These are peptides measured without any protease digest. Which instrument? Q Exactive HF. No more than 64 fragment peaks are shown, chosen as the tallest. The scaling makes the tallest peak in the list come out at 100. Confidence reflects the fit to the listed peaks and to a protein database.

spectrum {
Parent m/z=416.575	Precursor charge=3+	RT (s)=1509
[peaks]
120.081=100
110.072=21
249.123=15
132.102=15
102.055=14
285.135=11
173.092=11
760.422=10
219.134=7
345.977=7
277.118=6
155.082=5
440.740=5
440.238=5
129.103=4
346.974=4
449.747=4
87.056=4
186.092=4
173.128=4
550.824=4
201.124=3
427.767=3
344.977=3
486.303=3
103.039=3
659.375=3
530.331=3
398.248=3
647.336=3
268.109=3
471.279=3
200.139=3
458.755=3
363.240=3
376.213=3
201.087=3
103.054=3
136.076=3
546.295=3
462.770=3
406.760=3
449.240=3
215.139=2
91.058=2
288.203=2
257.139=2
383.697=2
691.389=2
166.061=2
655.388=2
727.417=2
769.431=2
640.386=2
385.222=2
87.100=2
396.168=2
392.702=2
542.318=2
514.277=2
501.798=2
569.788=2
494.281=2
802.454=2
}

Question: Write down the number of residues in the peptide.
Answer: A total of 10 residues.

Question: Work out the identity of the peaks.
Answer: 132.102 (y1+), 219.134 (y2+), 486.303 (y8++), 550.824 (y9++), 277.118 (b2+), 546.295 (b4+), 802.454 (b6+), 458.755 (b7++), 201.124 (y2-H2O+), 542.318 (y9-NH3++), 449.747 (b7-H2O++), 249.123 (a2+), 398.248 (int(IRQ)), 87.056 (imm. N), 102.055 (imm. E), 120.081 (imm. F)

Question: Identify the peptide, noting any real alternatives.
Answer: FEIRQKNLSL [99%]